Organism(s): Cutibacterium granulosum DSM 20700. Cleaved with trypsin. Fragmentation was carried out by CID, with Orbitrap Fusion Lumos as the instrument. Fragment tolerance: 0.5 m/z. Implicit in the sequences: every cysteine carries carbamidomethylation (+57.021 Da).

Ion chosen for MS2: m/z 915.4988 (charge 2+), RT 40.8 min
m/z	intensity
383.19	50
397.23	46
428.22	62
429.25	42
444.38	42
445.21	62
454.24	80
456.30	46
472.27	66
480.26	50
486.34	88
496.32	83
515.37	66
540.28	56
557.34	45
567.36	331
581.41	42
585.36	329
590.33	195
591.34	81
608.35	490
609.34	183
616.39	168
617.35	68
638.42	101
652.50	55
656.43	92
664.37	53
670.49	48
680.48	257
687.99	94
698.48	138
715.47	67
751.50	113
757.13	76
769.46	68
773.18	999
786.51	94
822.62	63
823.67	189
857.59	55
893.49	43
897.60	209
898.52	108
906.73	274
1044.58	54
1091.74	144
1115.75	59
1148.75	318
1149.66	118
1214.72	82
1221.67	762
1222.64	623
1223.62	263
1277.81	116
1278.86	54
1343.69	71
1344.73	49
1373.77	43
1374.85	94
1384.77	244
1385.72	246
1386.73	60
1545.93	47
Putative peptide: ALTPGIEGPHAAVGAELAR
Estimated probability: 99%
Elemental formula: C80H132N24O25
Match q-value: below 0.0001
Source protein: Ribonuclease Y (rny, U1GNM6)
Protein positions: 337-355
Residues the ladder does not order: A1-L2, G5-I6, P9-H10, G14-R19
Annotation:
383.19	50	b4
397.23	46	none
428.22	62	none
429.25	42	none
444.38	42	none
445.21	62	none
454.24	80	none
456.30	46	none
472.27	66	none
480.26	50	none
486.34	88	none
496.32	83	none
515.37	66	none
540.28	56	none
557.34	45	none
567.36	331	none
581.41	42	none
585.36	329	none
590.33	195	none
591.34	81	none
608.35	490	none
609.34	183	none
616.39	168	y6
617.35	68	y6 M+1
638.42	101	none
652.50	55	none
656.43	92	none
664.37	53	b7-H2O
670.49	48	none
680.48	257	none
687.99	94	none
698.48	138	y7-NH3
715.47	67	y7
751.50	113	none
757.13	76	none
769.46	68	y8-NH3
773.18	999	y16++
786.51	94	y8
822.62	63	none
823.67	189	y17++
857.59	55	y9
893.49	43	none
897.60	209	none
898.52	108	none
906.73	274	precursor-H2O++
1044.58	54	b11
1091.74	144	y11
1115.75	59	b12
1148.75	318	y12
1149.66	118	y12 M+1
1214.72	82	b13
1221.67	762	none
1222.64	623	none
1223.62	263	none
1277.81	116	y13
1278.86	54	y13 M+1
1343.69	71	none
1344.73	49	none
1373.77	43	y14-NH3
1374.85	94	none
1384.77	244	none
1385.72	246	none
1386.73	60	none
1545.93	47	none